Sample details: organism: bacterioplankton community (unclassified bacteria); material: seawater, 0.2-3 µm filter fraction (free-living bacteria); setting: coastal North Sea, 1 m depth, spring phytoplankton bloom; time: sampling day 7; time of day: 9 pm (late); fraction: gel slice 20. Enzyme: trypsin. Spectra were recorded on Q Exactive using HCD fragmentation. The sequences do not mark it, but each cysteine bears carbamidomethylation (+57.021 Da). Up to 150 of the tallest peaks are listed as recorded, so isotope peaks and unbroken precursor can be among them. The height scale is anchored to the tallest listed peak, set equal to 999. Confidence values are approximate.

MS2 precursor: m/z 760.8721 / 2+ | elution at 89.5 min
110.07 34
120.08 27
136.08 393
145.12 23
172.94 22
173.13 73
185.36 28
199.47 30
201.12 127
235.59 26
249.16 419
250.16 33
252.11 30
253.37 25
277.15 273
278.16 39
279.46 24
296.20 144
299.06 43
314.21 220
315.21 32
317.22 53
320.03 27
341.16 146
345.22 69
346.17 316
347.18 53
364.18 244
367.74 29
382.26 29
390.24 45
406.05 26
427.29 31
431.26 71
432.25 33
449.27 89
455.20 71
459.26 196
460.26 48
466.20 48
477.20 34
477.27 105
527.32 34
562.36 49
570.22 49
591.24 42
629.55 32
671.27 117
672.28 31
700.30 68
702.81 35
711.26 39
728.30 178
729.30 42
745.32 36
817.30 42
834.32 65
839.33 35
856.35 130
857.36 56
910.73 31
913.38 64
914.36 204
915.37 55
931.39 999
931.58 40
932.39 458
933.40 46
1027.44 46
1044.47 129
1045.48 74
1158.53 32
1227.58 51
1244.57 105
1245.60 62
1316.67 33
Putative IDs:
1. YLSLLPYTDNHQG - 99%
Intensity explained: 79%
Cleavages seen: 9 of 12
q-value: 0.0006
Neutral mass: 1519.730 Da
Order not shown by the fragments: Y1-L2, H11-G13
Interpreted peaks: y3 +HQG 341.16, y4 +N 455.20, y5 +D 570.22, y6 +T 671.27, y7 +Y 834.32, y8 +P 931.39, y8(2+) 466.20, y9 +L 1044.47, y11 +SL 1244.57, b2 +YL 277.15, b3 +S 364.18, b4 +L 477.27, y7-17 817.30, y8-18 913.38, y8-17 914.36, y9-17 1027.44, b3-18 346.17, b4-18 459.26, a2 249.16, a4 449.27, internal-LS-28 173.13, internal-LS 201.12, internal-NH 252.11, internal-LSL-18 296.20, internal-LSL 314.21, internal-LSLL 427.29, internal-PYTDN 591.24, internal-PYTDNH 728.30, immonium H 110.07, immonium Y 136.08, a2 M+1 250.16, b2 M+1 278.16, internal-LSL M+1 315.21, b3-18 M+1 347.18, b4-18 M+1 460.26, internal-PYTDNH M+1 729.30, y8 M+1 932.39, y9 M+1 1045.48